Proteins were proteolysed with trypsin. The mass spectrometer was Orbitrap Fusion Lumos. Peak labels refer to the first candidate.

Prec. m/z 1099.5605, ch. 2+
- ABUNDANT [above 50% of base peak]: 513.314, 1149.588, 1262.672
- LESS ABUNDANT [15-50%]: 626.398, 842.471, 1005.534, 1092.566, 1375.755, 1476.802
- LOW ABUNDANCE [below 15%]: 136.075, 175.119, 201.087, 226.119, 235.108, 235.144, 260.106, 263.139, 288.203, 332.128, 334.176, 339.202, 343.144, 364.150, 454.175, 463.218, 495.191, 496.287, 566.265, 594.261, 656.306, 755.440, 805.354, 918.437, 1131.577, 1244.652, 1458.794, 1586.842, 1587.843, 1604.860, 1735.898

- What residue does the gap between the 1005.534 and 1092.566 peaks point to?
  Gap: 87.032 | Match: serine (S) | Residue mass: 87.032

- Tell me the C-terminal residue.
  Arginine (R)

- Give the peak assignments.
  175.12  y1 +R
288.20  y2 +L
513.31  y4 +PQ
626.40  y5 +L
755.44  y6 +E
842.47  y7 +S
1005.53  y8 +Y
1092.57  y9 +S
1149.59  y10 +G
1262.67  y11 +L
1375.76  y12 +L
1476.80  y13 +T
1604.86  y14 +Q
1735.90  y15 +M
263.14  b2 +VY
334.18  b3 +A
463.22  b4 +E
594.26  b5 +M
496.29  y4-NH3
1131.58  y10-H2O
1244.65  y11-H2O
1458.79  y13-H2O
1586.84  y14-H2O
1587.84  y14-NH3
805.35  b7-H2O
918.44  b8-H2O
235.14  a2
566.27  a5
201.09  int AE
226.12  int PQ
235.11  int YA
260.11  int MQ
332.13  int AEM
339.20  int LPQ
364.15  int YAE
495.19  int YAEM
136.08  Imm-Y

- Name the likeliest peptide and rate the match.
  VYAEMQTLLGSYSELPQLR [0.99]

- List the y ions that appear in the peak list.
  y1, y2, y4, y5, y6, y7, y8, y9, y10, y11, y12, y13, y14 and y15.